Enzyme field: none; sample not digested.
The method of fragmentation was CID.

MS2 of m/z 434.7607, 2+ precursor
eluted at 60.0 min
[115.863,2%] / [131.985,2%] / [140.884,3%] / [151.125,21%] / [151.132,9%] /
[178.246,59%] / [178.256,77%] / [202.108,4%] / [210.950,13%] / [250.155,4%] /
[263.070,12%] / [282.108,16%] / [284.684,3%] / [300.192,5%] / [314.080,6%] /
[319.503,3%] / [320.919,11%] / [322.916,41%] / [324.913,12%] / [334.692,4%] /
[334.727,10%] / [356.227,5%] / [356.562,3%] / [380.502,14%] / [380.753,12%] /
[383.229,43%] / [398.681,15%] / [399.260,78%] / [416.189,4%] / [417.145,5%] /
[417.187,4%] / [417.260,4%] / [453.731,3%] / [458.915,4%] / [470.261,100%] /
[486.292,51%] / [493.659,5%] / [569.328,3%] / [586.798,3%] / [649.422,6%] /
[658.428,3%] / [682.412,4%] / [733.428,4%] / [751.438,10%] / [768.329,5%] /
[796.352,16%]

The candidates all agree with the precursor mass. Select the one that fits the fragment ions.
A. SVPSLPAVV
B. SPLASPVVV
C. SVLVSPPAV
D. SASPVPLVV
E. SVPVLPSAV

Selected: C, SVLVSPPAV.

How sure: 99%
Annotation:
383.23,y(4)
470.26,y(5)
569.33,y(6)
682.41,y(7)
300.19,b(3)
399.26,b(4)
486.29,b(5)
751.44,b(8)
733.43,b(8)-H2O